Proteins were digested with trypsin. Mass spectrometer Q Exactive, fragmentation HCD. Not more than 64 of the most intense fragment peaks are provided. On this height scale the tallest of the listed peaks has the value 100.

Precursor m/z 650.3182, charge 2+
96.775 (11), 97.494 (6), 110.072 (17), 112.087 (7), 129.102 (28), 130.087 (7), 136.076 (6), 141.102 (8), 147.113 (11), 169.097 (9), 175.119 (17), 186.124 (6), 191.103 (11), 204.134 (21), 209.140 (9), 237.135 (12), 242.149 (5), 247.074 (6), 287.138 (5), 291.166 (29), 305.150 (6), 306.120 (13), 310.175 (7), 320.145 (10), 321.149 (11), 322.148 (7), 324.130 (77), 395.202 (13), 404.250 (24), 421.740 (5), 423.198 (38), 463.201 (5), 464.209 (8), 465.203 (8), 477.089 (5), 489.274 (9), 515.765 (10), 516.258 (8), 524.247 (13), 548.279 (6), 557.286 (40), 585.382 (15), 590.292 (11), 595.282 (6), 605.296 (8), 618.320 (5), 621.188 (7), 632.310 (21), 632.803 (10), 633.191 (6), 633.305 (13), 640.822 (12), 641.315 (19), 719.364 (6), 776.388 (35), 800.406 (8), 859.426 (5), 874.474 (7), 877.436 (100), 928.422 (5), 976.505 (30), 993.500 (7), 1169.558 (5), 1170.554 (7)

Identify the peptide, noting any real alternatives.
GEHVTGTEGVSAR
Assignment confidence: 0.99

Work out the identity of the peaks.
- y1, 175.119
- y5, 489.274
- y6, 618.320
- y7, 719.364
- y8, 776.388
- y9, 877.436
- y10, 976.505
- y11^2, 557.286
- b3, 324.130
- b4, 423.198
- b5, 524.247
- y9-H2O, 859.426
- y11-H2O^2, 548.279
- b3-H2O, 306.120
- a4, 395.202
- parent-H2O^2, 641.315
- HV-CO internal, 209.140
- HV internal, 237.135
- H immonium, 110.072
- R-NH3 immonium, 112.087

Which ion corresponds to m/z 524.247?
mz=524.247; ion=b5; description=the first 5 residues (GEHVT), charge 1+

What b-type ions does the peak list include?
b3, b4 and b5.